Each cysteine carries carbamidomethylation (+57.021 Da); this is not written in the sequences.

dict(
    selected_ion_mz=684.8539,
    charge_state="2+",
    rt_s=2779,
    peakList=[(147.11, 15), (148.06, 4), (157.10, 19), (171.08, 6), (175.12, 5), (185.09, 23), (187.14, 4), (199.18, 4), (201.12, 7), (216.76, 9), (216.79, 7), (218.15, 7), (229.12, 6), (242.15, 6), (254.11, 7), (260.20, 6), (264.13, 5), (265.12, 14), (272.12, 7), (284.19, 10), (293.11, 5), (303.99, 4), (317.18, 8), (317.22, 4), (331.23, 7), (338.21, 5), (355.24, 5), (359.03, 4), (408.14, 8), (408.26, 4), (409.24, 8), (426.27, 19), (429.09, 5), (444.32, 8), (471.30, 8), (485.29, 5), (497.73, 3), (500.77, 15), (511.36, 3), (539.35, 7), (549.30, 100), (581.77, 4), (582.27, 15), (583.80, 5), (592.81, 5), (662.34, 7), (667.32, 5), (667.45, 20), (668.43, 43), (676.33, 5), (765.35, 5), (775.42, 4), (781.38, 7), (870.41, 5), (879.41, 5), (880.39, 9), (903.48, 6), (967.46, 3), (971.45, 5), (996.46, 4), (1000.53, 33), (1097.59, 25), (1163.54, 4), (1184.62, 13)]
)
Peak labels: 147.11 -> y(1)+ | 218.15 -> y(2)+ | 317.22 -> y(3)+ | 662.34 -> y(6)+ | 775.42 -> y(7)+ | 903.48 -> y(8)+ | 1000.53 -> y(9)+ | 500.77 -> y(9)++ | 1097.59 -> y(10)+ | 549.30 -> y(10)++ | 1184.62 -> y(11)+ | 592.81 -> y(11)++ | 185.09 -> b(2)+ | 272.12 -> b(3)+ | 201.12 -> y(2)-NH3+ | 254.11 -> b(3)-H2O+ | 157.10 -> a(2)+ | 242.15 -> internal QL
Putative peptide: SPSPPQLTEDVAK
Probability: 0.99
Alternative assignments: none
Calculated mass: 1367.6933 Da | Error: -0.0 ppm | Explained intensity: 47% | Bonds covered: 9 of 12 | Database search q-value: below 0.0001 | Taxon: Bos taurus | Order not fixed by the main ion series: S1-P2, T8-D10

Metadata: Species: Bos taurus. The sample: material: testes parenchyma. The proteins were cleaved with trypsin. Instrument and fragmentation method: Q Exactive, HCD.